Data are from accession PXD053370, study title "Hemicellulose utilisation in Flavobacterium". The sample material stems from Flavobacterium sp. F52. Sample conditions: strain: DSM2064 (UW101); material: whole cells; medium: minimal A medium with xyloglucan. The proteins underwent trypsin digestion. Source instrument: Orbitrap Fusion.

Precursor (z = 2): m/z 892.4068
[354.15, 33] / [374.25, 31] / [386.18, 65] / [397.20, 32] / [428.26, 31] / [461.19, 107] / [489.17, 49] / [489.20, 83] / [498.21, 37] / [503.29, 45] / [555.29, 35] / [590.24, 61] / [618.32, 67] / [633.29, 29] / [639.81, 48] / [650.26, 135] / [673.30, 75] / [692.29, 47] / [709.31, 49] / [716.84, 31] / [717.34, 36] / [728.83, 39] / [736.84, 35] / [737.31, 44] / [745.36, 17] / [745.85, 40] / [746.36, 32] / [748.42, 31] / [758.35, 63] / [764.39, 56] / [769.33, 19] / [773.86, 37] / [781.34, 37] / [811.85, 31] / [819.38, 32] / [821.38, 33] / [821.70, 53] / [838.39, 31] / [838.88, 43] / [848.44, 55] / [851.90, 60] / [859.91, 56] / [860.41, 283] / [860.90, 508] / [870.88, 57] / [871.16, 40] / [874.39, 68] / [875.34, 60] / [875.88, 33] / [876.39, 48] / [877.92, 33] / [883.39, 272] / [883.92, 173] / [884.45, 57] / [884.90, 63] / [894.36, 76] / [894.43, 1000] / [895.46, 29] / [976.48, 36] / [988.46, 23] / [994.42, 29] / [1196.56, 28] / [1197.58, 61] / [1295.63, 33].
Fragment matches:
374.25  y3
489.20  b4
503.29  y4
590.24  b5
618.32  y5
639.81  y11-NH3++
709.31  a6
716.84  y12++
717.34  y12++ isotope
736.84  y13-NH3++
737.31  b6
745.36  y13++
860.41  p-CH4SO++
860.90  p-CH4SO++ isotope
883.39  p-H2O++
976.48  y8
1295.63  y11
Possible sequences:
#1 FM[+15.9949]GHTFAETQDEAKR: high, 99%
Molecular formula: C76H114N22O26S
Calculated monoisotopic mass: 1782.7995 Da
Bonds covered: 9 of 14
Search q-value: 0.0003
Neutral mass: 1782.799 Da
Residues whose order the peaks leave open: F1-M2, E8-Q10, A13-R15